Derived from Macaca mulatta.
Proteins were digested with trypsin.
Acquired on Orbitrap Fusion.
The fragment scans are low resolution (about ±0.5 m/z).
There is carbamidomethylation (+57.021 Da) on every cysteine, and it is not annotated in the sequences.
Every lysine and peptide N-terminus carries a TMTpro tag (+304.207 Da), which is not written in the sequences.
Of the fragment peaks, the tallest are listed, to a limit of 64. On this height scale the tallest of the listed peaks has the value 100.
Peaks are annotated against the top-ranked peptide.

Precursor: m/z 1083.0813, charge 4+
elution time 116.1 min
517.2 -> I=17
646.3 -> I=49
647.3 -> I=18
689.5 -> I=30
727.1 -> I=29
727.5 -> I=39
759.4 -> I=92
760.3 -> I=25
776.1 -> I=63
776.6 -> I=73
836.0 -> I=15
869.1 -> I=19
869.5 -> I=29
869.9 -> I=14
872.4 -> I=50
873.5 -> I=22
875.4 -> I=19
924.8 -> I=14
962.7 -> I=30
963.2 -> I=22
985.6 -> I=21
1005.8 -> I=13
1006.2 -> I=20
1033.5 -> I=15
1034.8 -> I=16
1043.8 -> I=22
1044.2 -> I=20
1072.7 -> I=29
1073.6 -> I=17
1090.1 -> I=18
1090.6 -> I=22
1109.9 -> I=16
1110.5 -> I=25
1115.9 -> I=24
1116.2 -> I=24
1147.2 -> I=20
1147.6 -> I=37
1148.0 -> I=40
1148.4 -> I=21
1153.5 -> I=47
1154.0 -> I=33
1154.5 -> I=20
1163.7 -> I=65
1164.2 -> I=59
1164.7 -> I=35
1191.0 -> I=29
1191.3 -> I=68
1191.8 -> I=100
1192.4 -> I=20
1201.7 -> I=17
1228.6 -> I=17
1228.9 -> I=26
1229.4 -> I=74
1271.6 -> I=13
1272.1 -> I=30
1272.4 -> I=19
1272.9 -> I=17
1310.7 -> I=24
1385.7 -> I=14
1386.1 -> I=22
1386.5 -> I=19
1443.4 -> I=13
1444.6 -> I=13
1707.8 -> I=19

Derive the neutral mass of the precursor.
That works out to 4328.296 Da: (m/z − 1.00728) × 4.

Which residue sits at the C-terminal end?
The residue is arginine (R).

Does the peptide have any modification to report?
No reportable modification.

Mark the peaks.
517.2 y4; 646.3 y5 +E; 759.4 y6 +L; 872.4 y7 +L; 985.6 y8 +L; 1072.7 y9 +S; 1201.7 y10 +E; 1033.5 b9++; 1090.1 b10++ +L; 1163.7 b11++ +F; 875.4 b14+++ +PTV; 1443.4 b16++ +FD; 1005.8 b17+++ +E; 1043.8 b18+++ +N; 1153.5 b21+++ +ESL; 1191.3 b22+++ +L; 1228.9 b23+++ +L; 1272.1 b24+++ +E; 962.7 b16+++ or b3-H2O; 1385.7 b15++ or b27+++; 647.3 y5 13C; 760.3 y6 13C; 873.5 y7 13C; 1073.6 y9 13C

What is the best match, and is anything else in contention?
QKDVDKEFYLFPTVFDENESLLLEDNIR - almost certain

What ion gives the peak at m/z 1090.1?
Ion b10++ is the peak at m/z 1090.1: the first 10 residues (QKDVDKEFYL), charge 2+.

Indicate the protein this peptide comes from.
Ceruloplasmin (CP, F7GFB4), residues 571 to 598; it is shared, with other genes numbering 1.

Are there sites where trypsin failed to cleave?
2: after K2 and K6.

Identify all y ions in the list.
y4, y5, y6, y7, y8, y9 and y10.